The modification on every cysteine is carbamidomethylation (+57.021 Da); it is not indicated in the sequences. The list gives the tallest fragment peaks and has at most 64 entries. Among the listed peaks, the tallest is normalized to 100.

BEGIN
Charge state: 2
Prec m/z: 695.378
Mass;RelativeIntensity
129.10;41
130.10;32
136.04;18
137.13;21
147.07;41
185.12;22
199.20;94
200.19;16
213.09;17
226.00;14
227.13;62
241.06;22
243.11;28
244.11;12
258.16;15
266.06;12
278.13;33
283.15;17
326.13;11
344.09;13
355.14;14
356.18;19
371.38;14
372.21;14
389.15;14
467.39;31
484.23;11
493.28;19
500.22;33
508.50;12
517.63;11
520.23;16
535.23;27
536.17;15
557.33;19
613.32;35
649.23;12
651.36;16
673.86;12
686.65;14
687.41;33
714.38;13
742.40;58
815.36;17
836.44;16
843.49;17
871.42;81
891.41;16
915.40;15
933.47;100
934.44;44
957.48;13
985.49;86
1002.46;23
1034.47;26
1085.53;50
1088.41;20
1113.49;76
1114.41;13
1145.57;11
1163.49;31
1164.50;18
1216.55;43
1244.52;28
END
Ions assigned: 283.15 = y2, 535.23 = y4, 836.44 = y7, 933.47 = y8, 467.39 = y8 2+, 1034.47 = y9, 1163.49 = y10, 227.13 = b2, 356.18 = b3, 742.40 = b7, 137.13 = y1-H2O, 266.06 = y2-NH3, 915.40 = y8-H2O, 1145.57 = y10-H2O, 199.20 = a2, 714.38 = a7, 934.44 = y8 M+1, 1164.50 = y10 M+1
Potential peptides:
- LLETPSTLHDQK(+8) 0.99
Modified residues: a heavy SILAC label on K12
Calculated monoisotopic mass: 1388.7391 Da
Matched intensity: 35%
Source protein: Exocyst complex component 2 (EXOC2, Q96KP1)
Precursor neutral mass: 1388.741 Da

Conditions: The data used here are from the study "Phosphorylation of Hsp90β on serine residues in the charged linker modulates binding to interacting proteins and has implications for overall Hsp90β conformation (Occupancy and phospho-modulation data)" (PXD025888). Sample source (organism): Homo sapiens. The data come from Orbitrap Fusion. Expect fragment mass errors of up to 0.5 m/z.